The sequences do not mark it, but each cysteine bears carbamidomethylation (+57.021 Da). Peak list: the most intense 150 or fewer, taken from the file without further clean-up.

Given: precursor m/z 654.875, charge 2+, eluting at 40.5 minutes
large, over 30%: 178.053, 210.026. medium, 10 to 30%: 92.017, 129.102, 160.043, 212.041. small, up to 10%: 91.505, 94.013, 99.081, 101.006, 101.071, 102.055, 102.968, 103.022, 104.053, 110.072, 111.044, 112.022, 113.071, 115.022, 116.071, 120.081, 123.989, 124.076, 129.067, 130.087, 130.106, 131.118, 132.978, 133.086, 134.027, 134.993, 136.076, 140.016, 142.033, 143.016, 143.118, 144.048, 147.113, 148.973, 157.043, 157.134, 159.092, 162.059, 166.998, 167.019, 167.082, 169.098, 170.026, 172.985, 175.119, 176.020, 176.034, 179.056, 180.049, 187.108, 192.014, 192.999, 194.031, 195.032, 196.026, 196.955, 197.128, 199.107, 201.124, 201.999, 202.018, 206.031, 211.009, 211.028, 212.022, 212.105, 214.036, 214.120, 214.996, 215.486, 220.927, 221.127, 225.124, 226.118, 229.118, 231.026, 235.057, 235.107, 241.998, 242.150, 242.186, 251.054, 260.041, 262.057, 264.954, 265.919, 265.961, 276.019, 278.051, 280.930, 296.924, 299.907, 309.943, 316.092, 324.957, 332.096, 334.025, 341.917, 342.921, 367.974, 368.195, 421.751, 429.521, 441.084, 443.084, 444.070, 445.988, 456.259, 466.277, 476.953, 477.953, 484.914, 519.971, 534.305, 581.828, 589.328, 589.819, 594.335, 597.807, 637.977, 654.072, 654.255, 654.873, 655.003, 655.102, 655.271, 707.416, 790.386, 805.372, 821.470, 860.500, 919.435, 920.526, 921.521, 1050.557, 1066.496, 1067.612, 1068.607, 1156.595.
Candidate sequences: {"LQFVNLQYKR": "90%"}
Mods: none
Monoisotopic mass: 1307.7350 Da
Residues whose order the peaks leave open: L1-Q2, Y8-K9
Labelled peaks: y(1) at 175.119, y(3) at 466.277, y(4) at 594.335, y(5) at 707.416, y(6) at 821.470, y(7) at 920.526, y(8) at 1067.612, y(8)++ at 534.305, b(2) at 242.150, y(8)-NH3 at 1050.557, y(9)-NH3++ at 589.819, b(2)-NH3 at 225.124, parent++ at 654.873, immonium Q at 101.071, immonium F at 120.081, immonium Y at 136.076, y(8) 13C at 1068.607

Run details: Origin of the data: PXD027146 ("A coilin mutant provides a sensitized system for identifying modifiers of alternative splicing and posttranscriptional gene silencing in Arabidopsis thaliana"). Organism of origin: Arabidopsis thaliana. Experimental condition: strain: Col-0; material: seedlings; time: 2 weeks old. Proteolysis was carried out with trypsin. Peptides were fragmented with HCD and the spectra were recorded on Q Exactive.